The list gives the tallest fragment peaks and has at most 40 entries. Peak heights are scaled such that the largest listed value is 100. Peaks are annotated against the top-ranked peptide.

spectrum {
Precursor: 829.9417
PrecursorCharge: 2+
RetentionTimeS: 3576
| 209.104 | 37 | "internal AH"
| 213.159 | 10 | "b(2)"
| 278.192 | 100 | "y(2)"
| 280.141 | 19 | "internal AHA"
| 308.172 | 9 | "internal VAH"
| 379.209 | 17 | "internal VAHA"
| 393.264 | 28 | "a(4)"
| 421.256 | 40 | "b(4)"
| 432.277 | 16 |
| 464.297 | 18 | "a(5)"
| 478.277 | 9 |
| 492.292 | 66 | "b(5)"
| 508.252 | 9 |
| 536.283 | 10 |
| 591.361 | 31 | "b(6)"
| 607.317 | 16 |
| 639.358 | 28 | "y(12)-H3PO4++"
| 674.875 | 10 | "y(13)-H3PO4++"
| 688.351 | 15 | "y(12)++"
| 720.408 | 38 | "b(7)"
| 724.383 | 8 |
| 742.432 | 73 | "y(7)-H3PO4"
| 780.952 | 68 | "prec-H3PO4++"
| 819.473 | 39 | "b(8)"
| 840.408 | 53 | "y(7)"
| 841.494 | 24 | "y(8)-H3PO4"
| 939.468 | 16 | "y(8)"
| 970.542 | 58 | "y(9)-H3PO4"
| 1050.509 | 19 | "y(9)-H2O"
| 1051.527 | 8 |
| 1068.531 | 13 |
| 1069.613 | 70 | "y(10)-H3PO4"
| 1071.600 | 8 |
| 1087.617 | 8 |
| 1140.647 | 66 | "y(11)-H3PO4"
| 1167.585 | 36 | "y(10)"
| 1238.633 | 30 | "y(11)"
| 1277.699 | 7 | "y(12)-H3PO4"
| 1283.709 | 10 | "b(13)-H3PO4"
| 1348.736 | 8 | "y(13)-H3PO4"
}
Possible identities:
  IVAHAVEVPAVQS[Phospho]PR[Label:13C(6)]	very high, 99%
PTMs: phosphorylation on S13 and a heavy SILAC label on R15
Calculated mass: 1657.8648 Da
Precursor mass error: +2.4 ppm
Intensity explained: 91%
Bonds covered: 8 of 14
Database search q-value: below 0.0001
Organism: Homo sapiens
Order taken from the database: I1-V2, P9-S13, P14-R15

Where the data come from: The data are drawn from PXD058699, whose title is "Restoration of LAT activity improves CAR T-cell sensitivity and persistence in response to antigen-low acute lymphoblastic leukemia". This one is from Homo sapiens. Experimental condition: strain: Jurkat (CD22BBz CAR clone) co-incubated with NALM6; material: cells; time: 15 min co-incubation; extract: phosphopeptides (TiO2 and Fe-NTA enrichment); fraction: high pH fraction 5. Peptides were generated by digestion with trypsin. For these measurements the instrument was Q Exactive HF-X and fragmentation was done by HCD.